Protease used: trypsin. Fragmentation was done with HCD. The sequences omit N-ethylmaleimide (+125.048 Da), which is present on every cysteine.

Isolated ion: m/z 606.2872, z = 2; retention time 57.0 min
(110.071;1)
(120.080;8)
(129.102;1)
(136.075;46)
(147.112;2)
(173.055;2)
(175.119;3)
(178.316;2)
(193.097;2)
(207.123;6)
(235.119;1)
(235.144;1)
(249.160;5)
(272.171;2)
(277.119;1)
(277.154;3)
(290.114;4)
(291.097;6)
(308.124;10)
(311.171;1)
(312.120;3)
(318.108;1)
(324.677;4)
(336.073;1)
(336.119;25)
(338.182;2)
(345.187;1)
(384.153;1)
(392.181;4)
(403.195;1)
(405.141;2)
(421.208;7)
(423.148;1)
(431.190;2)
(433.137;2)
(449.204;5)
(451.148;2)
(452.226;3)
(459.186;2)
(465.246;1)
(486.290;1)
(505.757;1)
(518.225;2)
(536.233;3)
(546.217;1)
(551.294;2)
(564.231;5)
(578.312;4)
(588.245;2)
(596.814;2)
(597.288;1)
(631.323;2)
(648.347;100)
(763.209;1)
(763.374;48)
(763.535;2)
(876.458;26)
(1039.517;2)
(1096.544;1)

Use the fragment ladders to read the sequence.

The precursor ion (m/z 606.2872, charge 2+) has a neutral mass of 1210.560 Da.

The y-ion series, read from the C-terminus, with a start of 19.018 (water plus a proton):
y1 175.119: +156.101 = R
y2 338.182: +163.063 = Y
y3 452.226: +114.044 = N
y4 551.294: +99.068 = V
y5 648.347: +97.053 = P
y6 763.374: +115.027 = D
y7 876.458: +113.084 = L/I
y8 1039.517: +163.059 = Y
y9 1096.544: +57.027 = G
MH+ minus the last y ion: 115.02 = maybe D

b ions read from the N-terminal end; the starting point is a proton (1.007):
b2 173.055: +172.048 = a gap that could be D + G
b3 336.119: +163.064 = Y
b4 449.204: +113.085 = L/I
b5 564.231: +115.027 = D

Together the steps give [115.02 Da]GYLDPVNYR, with each open stretch written as its mass. L is written for L/I.

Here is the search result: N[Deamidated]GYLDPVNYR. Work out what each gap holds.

115.02: N[Deamidated], 115.027 by calculation
Peptide mass: 1210.562 Da (calculated).

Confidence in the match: firm, 99%
Explained peaks: 136.08 Y immonium; 173.06 b2; 175.12 y1; 249.16 int YL-CO; 277.15 int YL; 308.12 a3; 311.17 int PVN; 318.11 b3-H2O; 324.68 y5++; 336.12 b3; 338.18 y2; 392.18 int YLD; 421.21 a4; 431.19 b4-H2O; 449.20 b4; 452.23 y3; 536.23 a5; 546.22 b5-H2O; 551.29 y4; 564.23 b5; 597.29 prec-H2O++; 631.32 y5-NH3; 648.35 y5; 763.37 y6; 876.46 y7; 1039.52 y8; 1096.54 y9